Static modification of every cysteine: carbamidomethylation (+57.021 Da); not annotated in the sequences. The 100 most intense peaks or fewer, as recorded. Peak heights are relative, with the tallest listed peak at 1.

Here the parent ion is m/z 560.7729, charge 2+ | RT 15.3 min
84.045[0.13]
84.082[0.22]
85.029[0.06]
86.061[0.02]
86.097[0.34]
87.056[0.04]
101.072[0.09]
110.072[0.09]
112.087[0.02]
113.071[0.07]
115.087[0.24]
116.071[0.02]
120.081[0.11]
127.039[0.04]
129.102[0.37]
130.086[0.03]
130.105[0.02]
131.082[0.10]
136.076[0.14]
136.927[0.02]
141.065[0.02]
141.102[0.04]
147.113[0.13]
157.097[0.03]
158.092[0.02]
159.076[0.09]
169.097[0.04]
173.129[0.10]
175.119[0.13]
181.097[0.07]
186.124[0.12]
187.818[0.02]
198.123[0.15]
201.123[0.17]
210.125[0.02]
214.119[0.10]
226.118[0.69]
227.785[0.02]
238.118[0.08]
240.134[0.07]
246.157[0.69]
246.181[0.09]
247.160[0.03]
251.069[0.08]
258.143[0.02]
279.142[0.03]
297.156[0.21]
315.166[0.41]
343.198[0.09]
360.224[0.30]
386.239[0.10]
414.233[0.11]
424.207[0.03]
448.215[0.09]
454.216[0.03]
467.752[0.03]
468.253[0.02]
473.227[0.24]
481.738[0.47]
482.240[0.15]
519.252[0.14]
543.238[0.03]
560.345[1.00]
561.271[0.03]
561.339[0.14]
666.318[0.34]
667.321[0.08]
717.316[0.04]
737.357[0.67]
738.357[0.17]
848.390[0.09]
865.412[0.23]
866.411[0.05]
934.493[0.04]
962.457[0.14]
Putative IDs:
- GTPQAFASDAR	99%
Modified residues: none | Molecular formula: C47H73N15O17 | Precursor error: +0.3 ppm | Protein's organism: Myxococcus xanthus | Residues whose order the peaks leave open: G1-T2, S8-D9
Fragment ions:
246.157  y2
226.118  internal PQ
737.357  y7
481.738  y9^2
666.318  y6
473.227  y9-17^2
865.412  y8
297.156  internal PQA
738.357  y7+i
482.240  y9^2+i
198.123  internal PQ-28
519.252  y5
175.119  y1
84.045  immonium Q-17
120.081  immonium F
131.082  a2
101.072  immonium Q
159.076  b2
848.390  y8-17
448.215  y4
238.118  b3-18
667.321  y6+i
866.411  y8+i
424.207  y8-18^2
247.160  y2+i
158.092  y1-17
112.087  immonium R-17
141.065  b2-18

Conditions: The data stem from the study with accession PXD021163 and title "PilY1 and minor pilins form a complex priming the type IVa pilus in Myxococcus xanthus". In terms of species, the sample is from Myxococcus xanthus DK 1622. Conditions of this sample: strain: DK1622 derivative. Digest: trypsin. Spectra from Q Exactive.